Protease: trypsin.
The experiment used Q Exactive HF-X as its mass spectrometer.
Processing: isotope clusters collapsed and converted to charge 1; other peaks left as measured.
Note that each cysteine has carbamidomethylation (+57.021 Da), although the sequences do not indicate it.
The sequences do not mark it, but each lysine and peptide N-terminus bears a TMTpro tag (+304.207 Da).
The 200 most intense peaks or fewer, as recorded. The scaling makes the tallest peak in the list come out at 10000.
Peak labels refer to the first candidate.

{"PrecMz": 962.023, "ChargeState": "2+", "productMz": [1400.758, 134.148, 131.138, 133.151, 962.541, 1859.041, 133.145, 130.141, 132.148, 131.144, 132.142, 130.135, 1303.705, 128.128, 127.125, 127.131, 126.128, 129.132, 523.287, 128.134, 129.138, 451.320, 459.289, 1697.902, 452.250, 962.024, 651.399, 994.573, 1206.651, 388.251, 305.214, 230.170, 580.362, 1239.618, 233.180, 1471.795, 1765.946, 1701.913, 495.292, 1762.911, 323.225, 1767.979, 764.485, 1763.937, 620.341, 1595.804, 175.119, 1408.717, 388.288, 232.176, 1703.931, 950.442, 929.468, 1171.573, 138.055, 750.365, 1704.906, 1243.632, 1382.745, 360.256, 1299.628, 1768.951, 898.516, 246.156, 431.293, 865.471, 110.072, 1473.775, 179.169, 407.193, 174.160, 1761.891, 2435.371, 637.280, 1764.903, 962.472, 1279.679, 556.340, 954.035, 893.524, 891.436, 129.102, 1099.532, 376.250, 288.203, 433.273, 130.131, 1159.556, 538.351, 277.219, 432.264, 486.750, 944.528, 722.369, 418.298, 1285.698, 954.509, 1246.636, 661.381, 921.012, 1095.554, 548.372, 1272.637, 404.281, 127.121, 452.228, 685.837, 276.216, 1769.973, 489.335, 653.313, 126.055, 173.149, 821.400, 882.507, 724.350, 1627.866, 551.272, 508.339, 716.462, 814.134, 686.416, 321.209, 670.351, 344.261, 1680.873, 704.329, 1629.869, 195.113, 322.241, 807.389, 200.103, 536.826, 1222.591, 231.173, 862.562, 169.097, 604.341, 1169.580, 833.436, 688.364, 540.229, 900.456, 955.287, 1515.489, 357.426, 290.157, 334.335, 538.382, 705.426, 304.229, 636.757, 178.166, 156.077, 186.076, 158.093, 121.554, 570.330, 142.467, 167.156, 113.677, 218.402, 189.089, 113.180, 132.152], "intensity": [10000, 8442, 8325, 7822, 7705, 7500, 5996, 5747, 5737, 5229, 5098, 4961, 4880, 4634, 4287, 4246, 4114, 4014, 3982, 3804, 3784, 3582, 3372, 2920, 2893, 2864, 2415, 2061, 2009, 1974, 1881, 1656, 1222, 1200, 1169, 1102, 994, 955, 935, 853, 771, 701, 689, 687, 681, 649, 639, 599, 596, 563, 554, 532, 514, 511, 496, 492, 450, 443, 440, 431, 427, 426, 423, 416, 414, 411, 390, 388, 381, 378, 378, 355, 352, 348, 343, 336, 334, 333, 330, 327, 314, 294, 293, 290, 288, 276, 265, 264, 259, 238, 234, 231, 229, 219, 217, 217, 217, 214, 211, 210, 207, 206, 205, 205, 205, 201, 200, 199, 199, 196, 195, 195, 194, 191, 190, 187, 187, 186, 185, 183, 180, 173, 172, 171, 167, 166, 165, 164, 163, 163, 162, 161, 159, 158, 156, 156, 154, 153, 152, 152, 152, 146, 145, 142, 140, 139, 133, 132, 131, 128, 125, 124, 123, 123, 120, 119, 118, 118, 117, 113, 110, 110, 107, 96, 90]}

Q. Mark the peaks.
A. 451.32 (y1 +K), 580.36 (y2 +E), 651.40 (y3 +A), 764.49 (y4 +I), 893.52 (y5 +E), 994.57 (y6 +T), 1206.65 (y8 +PD), 1303.71 (y9 +P), 1400.76 (y10 +P), 1471.80 (y11 +A), 452.25 (b1 +M(+15.99)), 523.29 (b2 +A), 620.34 (b3 +P), 929.47 (b6 +PPD), 1159.56 (b8 +TE), 1272.64 (b9 +I), 1285.70 (y9-H2O), 1382.75 (y10-H2O), 459.29 (b2-CH4SO), 556.34 (b3-CH4SO), 865.47 (b6-CH4SO), 1279.68 (b10-CH4SO), 495.29 (a2), 962.02 (p^2), 169.10 (int. AP), 195.11 (int. PP), 407.19 (int. PPPD), 540.23 (int. PPDTE), 637.28 (int. PPPDTE), 653.31 (int. PPDTEI), 305.21 (tag ion), 126.13 (tag reporter), 127.12 (tag reporter), 127.13 (tag reporter), 127.13 (tag reporter), 128.13 (tag reporter), 128.13 (tag reporter), 129.13 (tag reporter), 129.14 (tag reporter), 130.13 (tag reporter), 130.14 (tag reporter), 130.14 (tag reporter), 131.14 (tag reporter), 131.14 (tag reporter), 132.14 (tag reporter), 132.15 (tag reporter), 132.15 (tag reporter), 133.15 (tag reporter), 133.15 (tag reporter), 134.15 (tag reporter)

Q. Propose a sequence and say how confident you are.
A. {"M(+15.99)APPPDTEIAEK": "secure, 99%"}

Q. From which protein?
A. Protein ERGIC-53 (LMAN1, A0A9F2QVW3), residues 281 to 292.

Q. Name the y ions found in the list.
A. y1, y2, y3, y4, y5, y6, y8, y9, y10 and y11.